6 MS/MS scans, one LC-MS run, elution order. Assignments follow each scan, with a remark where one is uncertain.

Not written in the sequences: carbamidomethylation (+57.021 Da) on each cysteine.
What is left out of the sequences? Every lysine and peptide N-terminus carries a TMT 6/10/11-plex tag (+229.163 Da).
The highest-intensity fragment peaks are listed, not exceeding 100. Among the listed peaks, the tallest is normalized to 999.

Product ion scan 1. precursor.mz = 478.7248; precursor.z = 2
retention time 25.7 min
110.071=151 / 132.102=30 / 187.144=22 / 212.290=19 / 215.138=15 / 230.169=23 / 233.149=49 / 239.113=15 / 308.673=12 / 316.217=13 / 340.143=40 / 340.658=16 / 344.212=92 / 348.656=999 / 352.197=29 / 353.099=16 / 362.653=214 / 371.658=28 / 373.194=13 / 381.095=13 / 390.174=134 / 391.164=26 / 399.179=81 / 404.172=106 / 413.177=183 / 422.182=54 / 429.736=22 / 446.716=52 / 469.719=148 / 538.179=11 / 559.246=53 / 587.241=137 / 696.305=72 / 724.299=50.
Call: none found
Neutral mass: 955.435 Da

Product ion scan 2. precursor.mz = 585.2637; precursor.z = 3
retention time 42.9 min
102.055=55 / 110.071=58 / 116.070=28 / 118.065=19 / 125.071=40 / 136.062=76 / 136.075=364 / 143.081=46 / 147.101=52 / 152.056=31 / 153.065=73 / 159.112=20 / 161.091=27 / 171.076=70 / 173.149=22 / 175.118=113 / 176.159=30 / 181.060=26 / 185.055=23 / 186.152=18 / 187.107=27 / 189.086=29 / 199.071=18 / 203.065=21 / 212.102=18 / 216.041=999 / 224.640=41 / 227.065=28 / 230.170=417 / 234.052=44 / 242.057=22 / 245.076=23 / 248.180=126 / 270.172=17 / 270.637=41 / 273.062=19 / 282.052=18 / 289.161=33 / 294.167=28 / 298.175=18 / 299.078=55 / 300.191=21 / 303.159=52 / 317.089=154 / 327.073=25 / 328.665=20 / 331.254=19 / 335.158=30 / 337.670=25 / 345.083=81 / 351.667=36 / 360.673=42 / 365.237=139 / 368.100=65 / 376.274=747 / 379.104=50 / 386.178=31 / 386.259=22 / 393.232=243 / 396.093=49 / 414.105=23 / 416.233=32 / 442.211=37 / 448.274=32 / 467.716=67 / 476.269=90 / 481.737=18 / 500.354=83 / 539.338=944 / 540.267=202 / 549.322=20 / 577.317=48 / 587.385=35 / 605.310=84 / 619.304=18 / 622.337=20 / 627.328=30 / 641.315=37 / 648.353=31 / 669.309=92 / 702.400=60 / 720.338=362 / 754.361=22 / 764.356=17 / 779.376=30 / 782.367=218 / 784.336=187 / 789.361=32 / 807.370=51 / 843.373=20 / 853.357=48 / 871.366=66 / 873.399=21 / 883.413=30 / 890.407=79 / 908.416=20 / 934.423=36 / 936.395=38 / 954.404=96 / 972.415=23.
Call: YM(ox)EDSTY(ph)YK (0.98)
Error: -1.8 ppm
Backbone bonds with an ion: 8 of 8
Protein match: Focal adhesion kinase 1 (PTK2, Q05397)
Neutral mass: 1752.769 Da
What each peak is: imm Y(ph) 216.041, y2 539.338, y1 376.274, intact tag 230.170, imm Y 136.075, b4-CH4SO 720.338, b1 393.232, y3 782.367, b2 540.267, b4 784.336, int(TY(ph)-CO) 317.089, a1 365.237, b6-H2O 954.404, b3 669.309, b2-CH4SO 476.269, b3-CH4SO 605.310, int(TY(ph)) 345.083, int(ST-H2O) 171.076, b5 871.366, imm E 102.055, b5-CH4SO 807.370, b5-H2O 853.357, y4^2 442.211, a3 641.315, y4 883.413, int(ST) 189.086, int(ED-H2O) 227.065, int(ST-CO) 161.091, int(TY(ph)-H2O) 327.073, int(ED) 245.076, int(DS-H2O) 185.055, b6 972.415, int(DS) 203.065, a5 843.373, b6-CH4SO 908.416, y3-H2O 764.356, y2^2 270.172

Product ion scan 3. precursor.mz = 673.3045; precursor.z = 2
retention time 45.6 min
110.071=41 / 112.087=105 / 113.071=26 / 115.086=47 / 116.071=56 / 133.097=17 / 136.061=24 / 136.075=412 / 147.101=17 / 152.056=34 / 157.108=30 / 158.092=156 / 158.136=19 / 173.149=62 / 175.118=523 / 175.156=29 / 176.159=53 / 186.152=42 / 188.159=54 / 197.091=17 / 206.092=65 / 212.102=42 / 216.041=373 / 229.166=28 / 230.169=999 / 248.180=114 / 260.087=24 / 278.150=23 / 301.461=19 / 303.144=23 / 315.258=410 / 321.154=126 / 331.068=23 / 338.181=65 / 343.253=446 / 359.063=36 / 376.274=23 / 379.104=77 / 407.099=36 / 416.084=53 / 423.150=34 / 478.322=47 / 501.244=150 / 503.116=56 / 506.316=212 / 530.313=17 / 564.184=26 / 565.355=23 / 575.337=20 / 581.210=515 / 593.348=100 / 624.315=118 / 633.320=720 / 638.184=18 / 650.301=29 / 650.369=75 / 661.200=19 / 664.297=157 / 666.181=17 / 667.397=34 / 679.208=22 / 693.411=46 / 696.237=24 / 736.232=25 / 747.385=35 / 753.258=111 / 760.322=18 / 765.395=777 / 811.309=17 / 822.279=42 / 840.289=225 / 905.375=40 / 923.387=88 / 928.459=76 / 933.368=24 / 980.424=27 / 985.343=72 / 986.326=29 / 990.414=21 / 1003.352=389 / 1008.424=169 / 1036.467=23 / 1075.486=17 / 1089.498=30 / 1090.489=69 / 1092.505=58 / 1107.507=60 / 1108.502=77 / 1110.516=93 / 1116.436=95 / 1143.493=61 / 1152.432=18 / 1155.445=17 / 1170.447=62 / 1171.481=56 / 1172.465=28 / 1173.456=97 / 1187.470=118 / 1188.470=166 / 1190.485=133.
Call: IYSGDY(ph)YR (0.75); or LYSGDY(ph)YR (0.25)
Neutral mass: 1344.594 Da
What each peak is, taking the likeliest candidate: intact tag 230.169, b5 765.395, y1 175.118, y3 581.210, b1 343.253, imm Y 136.075, a1 315.258, y7 1003.352, imm Y(ph) 216.041, y6 840.289, b2 506.316, b6 1008.424, prec-H2O^2 664.297, y1-NH3 158.092, y2-NH3 321.154, prec-H3PO4^2 624.315, y5 753.258, imm R-NH3 112.087, b3 593.348, int(Y(ph)Y-CO) 379.104, b4 650.369, y7-H2O 985.343, y2 338.181, a7 1143.493, int(SGDY(ph)) 503.116, b7 1171.481, int(GDY(ph)) 416.084, a2 478.322, y6-H2O 822.279, int(Y(ph)Y) 407.099, int(DY(ph)) 359.063, b5-H2O 747.385, int(YSGD) 423.150, y1-H2O 157.108, y7-NH3 986.326, a6 980.424, y3-NH3 564.184, y5-NH3 736.232, int(SGD) 260.087, y4 696.237, int(DY(ph)-CO) 331.068, a3 565.355, y4-NH3 679.208, b6-H2O 990.414, b3-H2O 575.337

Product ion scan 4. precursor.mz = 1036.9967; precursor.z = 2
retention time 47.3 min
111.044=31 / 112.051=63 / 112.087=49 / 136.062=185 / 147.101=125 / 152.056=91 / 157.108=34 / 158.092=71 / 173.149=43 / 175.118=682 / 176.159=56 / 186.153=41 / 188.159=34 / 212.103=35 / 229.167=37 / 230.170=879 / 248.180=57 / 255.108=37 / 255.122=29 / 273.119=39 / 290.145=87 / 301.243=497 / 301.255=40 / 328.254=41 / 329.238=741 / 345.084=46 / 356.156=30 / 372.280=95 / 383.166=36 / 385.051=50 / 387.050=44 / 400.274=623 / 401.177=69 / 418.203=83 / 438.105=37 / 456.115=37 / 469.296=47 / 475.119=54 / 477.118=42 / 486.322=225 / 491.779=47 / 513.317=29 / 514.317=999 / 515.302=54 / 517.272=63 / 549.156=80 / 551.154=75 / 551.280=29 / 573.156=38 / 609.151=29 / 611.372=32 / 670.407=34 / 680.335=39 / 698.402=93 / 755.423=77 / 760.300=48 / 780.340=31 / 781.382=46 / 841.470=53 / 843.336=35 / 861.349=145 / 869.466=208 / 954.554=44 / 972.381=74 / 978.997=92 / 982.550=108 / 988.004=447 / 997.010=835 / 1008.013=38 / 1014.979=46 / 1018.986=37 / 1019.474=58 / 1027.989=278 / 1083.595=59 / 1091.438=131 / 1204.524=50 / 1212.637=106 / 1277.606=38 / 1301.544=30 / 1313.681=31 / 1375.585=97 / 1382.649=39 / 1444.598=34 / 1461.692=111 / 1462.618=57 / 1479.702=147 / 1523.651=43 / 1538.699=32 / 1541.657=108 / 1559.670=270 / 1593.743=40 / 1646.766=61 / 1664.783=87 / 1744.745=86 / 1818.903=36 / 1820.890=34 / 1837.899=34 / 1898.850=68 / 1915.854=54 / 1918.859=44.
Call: VANPSGNLTETY(ph)VQDR (0.99)
Error: +0.5 ppm
Backbone bonds with an ion: 15 of 15
Protein match: Filamin-A (FLNA, P21333)
Neutral mass: 2071.979 Da
What each peak is: b3 514.317, intact tag 230.170, b1 329.238, y1 175.118, b2 400.274, a1 301.243, prec-H3PO4^2 988.004, prec-H2O^2 1027.989, y13 1559.670, a3 486.322, b7 869.466, y6 861.349, y8 1091.438, b8 982.550, y13-H2O 1541.657, b10 1212.637, y11 1375.585, a2 372.280, b5 698.402, y2 290.145, y15 1744.745, y3 418.203, b6 755.423, y7-H2O 972.381, y1-NH3 158.092, y3-NH3 401.177, y4 517.272, b9 1083.595, y12 1462.618, a7 841.470, y9 1204.524, imm R-NH3 112.087, y5 760.300, int(TY(ph)) 345.084, a8 954.554, y2-NH3 273.119, int(NP) 212.103, y6-H2O 843.336, y1-H2O 157.108, y12-H2O 1444.598, a5 670.407, b12-H2O 1538.699, b4 611.372, b11 1313.681, y13^2 780.340, int(NPSG) 356.156, y10-NH3 1301.544

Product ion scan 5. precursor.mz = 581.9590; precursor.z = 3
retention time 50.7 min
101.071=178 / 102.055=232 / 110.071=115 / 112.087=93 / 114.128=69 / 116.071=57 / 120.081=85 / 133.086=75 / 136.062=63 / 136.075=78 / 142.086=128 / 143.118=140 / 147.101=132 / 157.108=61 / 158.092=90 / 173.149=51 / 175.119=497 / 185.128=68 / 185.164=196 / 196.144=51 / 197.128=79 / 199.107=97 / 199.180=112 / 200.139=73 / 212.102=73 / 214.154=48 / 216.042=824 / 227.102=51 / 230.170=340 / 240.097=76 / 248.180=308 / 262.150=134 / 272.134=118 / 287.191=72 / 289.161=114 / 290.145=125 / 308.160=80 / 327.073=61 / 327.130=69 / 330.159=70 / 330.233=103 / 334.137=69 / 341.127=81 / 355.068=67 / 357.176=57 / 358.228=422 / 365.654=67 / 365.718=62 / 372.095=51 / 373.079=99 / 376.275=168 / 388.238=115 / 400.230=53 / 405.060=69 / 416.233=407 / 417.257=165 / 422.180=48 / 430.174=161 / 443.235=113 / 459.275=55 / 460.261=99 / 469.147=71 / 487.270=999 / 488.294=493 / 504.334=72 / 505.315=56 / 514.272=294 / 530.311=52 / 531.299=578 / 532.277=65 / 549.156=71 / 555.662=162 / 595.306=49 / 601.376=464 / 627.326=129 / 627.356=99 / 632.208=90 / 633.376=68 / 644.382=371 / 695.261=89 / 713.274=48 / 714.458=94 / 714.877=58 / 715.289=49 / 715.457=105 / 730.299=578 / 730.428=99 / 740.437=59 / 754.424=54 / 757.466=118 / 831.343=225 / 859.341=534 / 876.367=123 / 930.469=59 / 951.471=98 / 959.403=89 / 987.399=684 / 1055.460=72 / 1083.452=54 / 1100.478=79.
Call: unassigned
Neutral mass: 1742.855 Da

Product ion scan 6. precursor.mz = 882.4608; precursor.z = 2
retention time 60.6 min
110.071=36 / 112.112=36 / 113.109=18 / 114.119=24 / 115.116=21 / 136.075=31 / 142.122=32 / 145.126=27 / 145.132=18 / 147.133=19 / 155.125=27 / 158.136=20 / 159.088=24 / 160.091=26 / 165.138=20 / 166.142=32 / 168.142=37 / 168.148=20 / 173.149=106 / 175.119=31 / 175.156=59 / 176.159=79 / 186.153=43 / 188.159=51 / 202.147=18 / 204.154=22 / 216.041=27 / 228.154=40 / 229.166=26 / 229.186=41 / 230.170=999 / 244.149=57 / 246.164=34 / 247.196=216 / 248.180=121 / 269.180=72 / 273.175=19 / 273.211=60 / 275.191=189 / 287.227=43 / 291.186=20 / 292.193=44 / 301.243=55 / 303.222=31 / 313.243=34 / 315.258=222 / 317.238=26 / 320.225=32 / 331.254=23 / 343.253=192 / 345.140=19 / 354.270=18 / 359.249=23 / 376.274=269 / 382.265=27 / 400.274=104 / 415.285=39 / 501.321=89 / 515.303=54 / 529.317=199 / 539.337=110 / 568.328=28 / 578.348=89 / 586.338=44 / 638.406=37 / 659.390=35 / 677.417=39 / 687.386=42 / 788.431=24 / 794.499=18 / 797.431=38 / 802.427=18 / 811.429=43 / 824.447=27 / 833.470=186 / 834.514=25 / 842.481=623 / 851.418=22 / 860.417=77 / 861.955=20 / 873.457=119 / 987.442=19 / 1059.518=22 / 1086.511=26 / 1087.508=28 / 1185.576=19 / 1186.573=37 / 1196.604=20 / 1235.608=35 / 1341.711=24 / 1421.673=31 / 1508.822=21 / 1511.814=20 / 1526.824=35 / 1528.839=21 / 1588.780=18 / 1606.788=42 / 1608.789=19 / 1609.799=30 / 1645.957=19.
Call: IGEGTY(ph)GIVYRAR (0.50); or IGEGTYGIVY(ph)RAR (0.05)
Neutral mass: 1762.907 Da
What each peak is, taking the likeliest candidate: intact tag 230.170, a1 315.258, b3 529.317, b1 343.253, prec-H3PO4^2 833.470, prec-H2O^2 873.457, b2 400.274, a3 501.321, b4 586.338, b5 687.386, a5 659.390, y1 175.119, imm Y 136.075, b4-H2O 568.328, imm Y(ph) 216.041, b2-H2O 382.265, int(GEGT) 345.140, b7 987.442

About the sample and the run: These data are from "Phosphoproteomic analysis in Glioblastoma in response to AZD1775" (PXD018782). The biological material was derived from Homo sapiens. Experimental condition: strain: patient-derived xenograft line GBM12; material: glioblastoma xenograft tumour tissue; health: glioblastoma; method: TMT10plex labelling. Proteins were subjected to digestion with trypsin. Peptide fragmentation: HCD.